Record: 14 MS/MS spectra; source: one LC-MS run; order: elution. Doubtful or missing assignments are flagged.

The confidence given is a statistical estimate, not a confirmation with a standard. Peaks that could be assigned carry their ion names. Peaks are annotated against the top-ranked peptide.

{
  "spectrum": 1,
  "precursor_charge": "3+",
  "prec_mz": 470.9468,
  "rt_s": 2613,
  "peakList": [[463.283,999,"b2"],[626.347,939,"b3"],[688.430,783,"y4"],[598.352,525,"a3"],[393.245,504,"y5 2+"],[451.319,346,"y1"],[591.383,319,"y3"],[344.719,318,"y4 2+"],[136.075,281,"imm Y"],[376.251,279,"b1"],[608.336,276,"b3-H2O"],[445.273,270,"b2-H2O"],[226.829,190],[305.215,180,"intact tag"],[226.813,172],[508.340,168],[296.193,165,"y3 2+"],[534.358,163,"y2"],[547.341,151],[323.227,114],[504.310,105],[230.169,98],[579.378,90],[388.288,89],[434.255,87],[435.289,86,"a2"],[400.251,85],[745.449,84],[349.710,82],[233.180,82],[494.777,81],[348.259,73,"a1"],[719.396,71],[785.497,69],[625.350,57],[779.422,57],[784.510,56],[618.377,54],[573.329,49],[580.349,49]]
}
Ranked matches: {"(tmtpro)-ASYPPGT(-h2o)K(tmtpro)": 0.90}
Intensity explained: 75%; Cleavages seen: 7 of 7; Order not fixed by the main ion series: none

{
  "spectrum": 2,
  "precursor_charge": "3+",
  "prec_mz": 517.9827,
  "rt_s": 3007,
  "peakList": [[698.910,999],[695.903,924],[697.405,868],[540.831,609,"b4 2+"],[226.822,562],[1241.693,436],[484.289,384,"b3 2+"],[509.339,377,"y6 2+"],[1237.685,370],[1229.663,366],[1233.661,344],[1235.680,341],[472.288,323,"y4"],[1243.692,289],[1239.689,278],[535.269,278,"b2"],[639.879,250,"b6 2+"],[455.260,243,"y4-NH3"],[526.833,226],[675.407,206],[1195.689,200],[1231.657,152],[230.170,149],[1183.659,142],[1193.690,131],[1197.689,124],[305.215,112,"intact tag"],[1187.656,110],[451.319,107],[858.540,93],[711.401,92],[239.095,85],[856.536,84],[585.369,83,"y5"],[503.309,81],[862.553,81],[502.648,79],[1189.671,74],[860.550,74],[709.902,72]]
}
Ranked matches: {"(tmtpro)-S(fo)DK(tmtpro)IPTVR": 0.90}
Intensity explained: 25%; Cleavages seen: 4 of 7; Order not fixed by the main ion series: S1-D2, P5-T6, V7-R8

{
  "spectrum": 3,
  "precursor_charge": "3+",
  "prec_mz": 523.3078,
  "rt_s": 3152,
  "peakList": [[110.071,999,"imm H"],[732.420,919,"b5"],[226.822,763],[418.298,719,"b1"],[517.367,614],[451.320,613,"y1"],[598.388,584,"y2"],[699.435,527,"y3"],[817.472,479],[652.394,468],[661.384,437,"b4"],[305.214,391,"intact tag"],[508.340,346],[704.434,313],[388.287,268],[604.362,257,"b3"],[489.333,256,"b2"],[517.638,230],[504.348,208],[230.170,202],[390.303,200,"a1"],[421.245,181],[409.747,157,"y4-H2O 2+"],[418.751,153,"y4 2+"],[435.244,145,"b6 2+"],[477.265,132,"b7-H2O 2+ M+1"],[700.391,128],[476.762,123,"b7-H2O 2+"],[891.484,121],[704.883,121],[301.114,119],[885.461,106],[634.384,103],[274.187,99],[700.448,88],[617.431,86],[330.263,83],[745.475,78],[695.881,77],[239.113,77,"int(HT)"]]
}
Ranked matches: {"(tmtpro)-LAN(deam)GAHTFK(tmtpro)": 0.99}
Intensity explained: 56%; Cleavages seen: 8 of 8; Order not fixed by the main ion series: none

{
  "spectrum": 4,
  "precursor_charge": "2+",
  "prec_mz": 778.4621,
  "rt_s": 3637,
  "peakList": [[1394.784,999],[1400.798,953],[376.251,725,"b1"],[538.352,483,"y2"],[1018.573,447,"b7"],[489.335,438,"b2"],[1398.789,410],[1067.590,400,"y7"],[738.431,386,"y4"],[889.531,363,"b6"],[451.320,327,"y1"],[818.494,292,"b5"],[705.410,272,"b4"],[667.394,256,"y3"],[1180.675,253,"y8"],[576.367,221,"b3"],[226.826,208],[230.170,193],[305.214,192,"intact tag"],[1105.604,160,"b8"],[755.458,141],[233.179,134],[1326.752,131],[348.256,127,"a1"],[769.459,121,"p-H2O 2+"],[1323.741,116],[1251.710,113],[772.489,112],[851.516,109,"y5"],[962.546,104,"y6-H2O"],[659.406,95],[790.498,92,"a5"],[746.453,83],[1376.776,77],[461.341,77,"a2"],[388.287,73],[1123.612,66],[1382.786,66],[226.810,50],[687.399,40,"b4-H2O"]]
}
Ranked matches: {"(tmtpro)-AIST(fo)IAESK(tmtpro)": 0.90}
Intensity explained: 59%; Cleavages seen: 8 of 8; Order not fixed by the main ion series: none

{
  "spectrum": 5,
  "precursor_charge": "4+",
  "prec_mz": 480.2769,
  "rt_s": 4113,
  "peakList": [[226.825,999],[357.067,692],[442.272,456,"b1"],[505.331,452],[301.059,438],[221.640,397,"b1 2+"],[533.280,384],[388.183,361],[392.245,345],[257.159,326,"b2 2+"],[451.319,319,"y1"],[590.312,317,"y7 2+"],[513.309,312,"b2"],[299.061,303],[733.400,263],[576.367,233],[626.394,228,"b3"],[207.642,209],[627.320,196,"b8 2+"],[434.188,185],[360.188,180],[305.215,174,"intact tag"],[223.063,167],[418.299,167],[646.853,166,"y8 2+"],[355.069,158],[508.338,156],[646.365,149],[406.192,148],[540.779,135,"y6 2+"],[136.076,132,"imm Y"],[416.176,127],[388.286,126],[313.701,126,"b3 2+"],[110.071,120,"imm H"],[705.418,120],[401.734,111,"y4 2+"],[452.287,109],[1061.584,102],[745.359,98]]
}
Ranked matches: {"(tmtpro)-HALIVYDDLTK(tmtpro), carrying a sodium ion in place of a proton (+21.982 Da) at an undetermined site": 0.90}

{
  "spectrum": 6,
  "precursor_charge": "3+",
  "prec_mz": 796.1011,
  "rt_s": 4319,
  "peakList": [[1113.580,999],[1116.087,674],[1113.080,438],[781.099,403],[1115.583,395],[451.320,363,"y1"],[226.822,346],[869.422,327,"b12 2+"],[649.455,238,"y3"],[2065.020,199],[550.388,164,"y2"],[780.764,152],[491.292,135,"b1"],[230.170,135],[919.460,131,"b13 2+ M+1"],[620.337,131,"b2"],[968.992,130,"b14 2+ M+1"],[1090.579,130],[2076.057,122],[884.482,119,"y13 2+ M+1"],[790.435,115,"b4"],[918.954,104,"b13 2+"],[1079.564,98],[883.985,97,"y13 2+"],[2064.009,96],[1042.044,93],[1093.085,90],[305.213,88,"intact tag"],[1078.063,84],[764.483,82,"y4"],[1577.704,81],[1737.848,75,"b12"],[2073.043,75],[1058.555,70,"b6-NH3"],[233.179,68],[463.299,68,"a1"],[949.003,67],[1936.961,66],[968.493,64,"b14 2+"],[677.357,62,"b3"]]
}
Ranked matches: {"(tmtpro)-WEGIT(fo)RPYSAEDVVK(tmtpro)": 0.80, "(tmtpro)-WEGITRPYS(fo)AEDVVK(tmtpro)": 0.10}

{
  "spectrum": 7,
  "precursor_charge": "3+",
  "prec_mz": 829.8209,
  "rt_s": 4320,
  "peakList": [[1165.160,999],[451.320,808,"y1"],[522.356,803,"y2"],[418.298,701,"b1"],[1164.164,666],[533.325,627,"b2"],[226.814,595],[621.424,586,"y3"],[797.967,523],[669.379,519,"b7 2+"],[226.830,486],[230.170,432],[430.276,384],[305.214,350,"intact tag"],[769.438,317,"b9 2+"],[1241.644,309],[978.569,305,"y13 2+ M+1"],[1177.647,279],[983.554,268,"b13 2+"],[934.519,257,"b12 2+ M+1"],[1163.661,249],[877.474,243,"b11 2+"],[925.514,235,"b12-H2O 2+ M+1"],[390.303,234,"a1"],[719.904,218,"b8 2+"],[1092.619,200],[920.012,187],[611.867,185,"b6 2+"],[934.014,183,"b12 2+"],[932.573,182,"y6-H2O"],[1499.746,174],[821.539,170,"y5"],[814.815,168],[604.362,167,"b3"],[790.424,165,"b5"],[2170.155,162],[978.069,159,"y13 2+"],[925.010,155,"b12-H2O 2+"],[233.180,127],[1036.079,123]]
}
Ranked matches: {"(tmtpro)-LDAGEK(tmtpro)DTVT(fo)SIVAK(tmtpro)": 0.90}
Intensity explained: 56%; Cleavages seen: 13 of 14; Order not fixed by the main ion series: G4-E5

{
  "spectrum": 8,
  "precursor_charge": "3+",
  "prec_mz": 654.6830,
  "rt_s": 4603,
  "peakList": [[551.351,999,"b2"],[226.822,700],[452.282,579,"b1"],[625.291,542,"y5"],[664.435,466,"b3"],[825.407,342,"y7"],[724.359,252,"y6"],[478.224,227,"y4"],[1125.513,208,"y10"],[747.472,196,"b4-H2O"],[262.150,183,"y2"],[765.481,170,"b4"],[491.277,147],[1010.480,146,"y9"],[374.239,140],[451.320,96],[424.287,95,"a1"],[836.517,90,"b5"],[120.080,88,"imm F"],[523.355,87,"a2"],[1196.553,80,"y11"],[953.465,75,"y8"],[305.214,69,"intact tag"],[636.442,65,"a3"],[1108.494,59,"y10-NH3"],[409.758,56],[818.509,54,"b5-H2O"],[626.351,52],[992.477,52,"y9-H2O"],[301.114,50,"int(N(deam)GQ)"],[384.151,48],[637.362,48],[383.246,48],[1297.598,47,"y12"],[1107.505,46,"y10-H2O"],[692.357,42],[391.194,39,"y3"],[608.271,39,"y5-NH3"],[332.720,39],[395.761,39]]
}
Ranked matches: {"(tmtpro)-FVITAN(deam)GQTVFSESR isolated at M+1": 0.90}
Intensity explained: 79%; Cleavages seen: 13 of 14; Order not fixed by the main ion series: S14-R15

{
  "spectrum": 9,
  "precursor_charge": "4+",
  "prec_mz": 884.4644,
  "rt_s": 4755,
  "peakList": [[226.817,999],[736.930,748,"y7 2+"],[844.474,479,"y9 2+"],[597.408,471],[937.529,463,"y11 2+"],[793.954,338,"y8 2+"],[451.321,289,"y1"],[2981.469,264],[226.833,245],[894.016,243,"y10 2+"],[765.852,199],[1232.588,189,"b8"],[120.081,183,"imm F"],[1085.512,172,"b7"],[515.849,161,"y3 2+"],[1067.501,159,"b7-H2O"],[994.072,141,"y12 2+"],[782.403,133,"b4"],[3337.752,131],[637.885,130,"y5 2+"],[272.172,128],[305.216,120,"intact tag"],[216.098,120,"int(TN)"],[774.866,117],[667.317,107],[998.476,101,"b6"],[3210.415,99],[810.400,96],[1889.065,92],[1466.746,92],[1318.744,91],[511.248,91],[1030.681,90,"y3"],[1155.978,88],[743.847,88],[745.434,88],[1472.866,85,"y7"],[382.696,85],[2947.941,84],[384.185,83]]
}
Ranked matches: {"(tmtpro)-FNSETS(fo)SFTNTISVTNPTEDFK(tmtpro)K(tmtpro)": 0.35, "(tmtpro)-FNSET(fo)SSFTNTISVTNPTEDFK(tmtpro)K(tmtpro)": 0.30, "(tmtpro)-FNS(fo)ETSSFTNTISVTNPTEDFK(tmtpro)K(tmtpro)": 0.20}

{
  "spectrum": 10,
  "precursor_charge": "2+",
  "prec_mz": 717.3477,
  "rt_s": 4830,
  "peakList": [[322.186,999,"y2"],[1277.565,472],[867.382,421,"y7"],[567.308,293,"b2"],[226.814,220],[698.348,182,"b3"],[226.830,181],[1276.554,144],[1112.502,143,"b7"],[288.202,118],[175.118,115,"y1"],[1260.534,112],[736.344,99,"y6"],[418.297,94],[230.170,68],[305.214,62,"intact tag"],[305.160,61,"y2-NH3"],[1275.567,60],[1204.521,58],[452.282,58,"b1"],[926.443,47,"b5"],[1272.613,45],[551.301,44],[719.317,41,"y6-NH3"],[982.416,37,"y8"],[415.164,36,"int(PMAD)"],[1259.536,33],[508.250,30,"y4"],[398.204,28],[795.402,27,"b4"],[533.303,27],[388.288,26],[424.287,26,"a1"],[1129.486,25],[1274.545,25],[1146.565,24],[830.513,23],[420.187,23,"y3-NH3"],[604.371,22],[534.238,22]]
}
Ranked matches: {"(tmtpro)-FDMPMADFR": 0.99}
Intensity explained: 59%; Cleavages seen: 7 of 8; Termini: one end was not made by the enzyme; Order not fixed by the main ion series: A6-D7

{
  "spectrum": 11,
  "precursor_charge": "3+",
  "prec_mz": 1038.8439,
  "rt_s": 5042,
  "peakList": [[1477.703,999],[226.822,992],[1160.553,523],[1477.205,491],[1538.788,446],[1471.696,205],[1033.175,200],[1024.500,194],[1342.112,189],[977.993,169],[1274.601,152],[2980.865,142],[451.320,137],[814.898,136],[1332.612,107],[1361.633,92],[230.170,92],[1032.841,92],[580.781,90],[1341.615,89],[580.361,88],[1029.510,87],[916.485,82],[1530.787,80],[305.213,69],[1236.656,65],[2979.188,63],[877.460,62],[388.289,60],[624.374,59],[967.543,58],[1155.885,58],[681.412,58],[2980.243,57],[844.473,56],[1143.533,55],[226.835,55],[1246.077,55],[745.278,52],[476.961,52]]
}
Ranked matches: no reliable match

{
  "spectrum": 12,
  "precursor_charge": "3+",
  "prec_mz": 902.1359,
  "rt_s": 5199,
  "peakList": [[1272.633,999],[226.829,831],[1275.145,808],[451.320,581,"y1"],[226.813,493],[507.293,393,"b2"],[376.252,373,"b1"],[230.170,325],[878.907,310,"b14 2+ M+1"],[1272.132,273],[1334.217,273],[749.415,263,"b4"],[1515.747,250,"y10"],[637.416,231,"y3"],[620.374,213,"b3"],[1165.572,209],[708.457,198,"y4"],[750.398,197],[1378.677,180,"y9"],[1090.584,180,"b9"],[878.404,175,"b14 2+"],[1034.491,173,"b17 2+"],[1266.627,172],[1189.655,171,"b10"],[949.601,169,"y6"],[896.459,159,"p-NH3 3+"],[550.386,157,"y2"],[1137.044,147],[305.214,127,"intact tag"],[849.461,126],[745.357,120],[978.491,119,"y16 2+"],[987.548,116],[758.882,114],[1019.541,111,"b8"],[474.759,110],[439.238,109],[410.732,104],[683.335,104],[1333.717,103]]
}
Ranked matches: {"(tmtpro)-AMIEAGAAAVHFEDQLASVK(tmtpro) plus a calcium ion in place of two protons (+37.947 Da), site not determined": 0.90}

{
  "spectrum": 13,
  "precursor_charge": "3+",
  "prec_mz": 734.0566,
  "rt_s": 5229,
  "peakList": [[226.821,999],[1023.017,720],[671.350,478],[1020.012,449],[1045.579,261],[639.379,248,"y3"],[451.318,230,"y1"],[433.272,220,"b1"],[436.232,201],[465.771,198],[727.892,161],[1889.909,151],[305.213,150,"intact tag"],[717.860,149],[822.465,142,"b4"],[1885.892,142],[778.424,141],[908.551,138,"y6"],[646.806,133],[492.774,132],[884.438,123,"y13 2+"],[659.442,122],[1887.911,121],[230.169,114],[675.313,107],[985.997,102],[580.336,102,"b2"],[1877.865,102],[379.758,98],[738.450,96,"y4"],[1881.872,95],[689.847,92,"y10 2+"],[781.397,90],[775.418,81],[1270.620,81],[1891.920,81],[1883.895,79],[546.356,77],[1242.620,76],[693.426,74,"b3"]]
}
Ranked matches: {"(tmtpro)-QFIEGFEDGIVGMK(tmtpro) with a sodium ion in place of a proton (+21.982 Da); the site is not settled": 0.90}

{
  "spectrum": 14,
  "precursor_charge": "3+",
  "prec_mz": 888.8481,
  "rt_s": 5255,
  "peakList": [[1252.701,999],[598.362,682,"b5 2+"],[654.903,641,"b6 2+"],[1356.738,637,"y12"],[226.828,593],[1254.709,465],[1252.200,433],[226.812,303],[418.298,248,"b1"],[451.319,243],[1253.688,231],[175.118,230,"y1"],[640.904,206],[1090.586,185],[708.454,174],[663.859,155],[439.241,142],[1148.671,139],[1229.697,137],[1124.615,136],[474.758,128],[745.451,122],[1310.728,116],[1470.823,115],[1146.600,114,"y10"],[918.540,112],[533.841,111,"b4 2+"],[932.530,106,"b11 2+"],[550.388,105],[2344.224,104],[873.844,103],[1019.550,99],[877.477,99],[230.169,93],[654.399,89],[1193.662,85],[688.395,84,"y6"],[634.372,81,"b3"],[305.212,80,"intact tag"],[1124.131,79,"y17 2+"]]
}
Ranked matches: {"(tmtpro)-LSEK(tmtpro)ELPLTES(fo)LALTIDR": 0.50, "(tmtpro)-LSEK(tmtpro)ELPLT(fo)ESLALTIDR": 0.35}

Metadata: The proteins underwent trypsin digestion. Run on Orbitrap Fusion Lumos.